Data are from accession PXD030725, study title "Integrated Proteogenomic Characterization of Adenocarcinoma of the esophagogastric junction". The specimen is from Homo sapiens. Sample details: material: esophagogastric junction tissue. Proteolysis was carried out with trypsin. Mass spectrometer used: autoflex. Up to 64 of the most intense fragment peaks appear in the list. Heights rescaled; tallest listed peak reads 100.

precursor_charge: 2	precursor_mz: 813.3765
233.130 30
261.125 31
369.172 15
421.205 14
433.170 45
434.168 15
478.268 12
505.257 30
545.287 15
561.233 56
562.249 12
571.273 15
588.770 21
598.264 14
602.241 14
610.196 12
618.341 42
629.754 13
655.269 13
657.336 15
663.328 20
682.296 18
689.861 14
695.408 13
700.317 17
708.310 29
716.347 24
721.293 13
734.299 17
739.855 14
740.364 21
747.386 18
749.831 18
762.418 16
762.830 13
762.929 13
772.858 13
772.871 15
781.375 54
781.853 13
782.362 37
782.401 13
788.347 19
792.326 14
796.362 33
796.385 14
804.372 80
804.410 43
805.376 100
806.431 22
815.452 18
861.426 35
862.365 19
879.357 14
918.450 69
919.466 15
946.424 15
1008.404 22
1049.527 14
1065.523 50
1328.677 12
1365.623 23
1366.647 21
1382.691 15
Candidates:
* M[+15.9949]LGDQFNGELEASAK	confident
Formula: C68H108N18O26S | Precursor error: -1.1 ppm | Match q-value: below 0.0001 | Residues whose order the peaks leave open: G3-D4, E11-K15
Fragment annotation: [(233.130, "a(2)"), (261.125, "b(2)"), (433.170, "b(4)"), (505.257, "y(5)"), (561.233, "b(5)"), (588.770, "y(11)-NH3++"), (618.341, "y(6)"), (708.310, "b(6)"), (739.855, "y(14)++"), (747.386, "y(7)"), (781.375, "parent-CH4SO++"), (804.372, "parent-H2O++"), (804.410, "y(8)"), (879.357, "b(8)"), (918.450, "y(9)"), (1008.404, "b(9)"), (1065.523, "y(10)"), (1365.623, "y(13)")]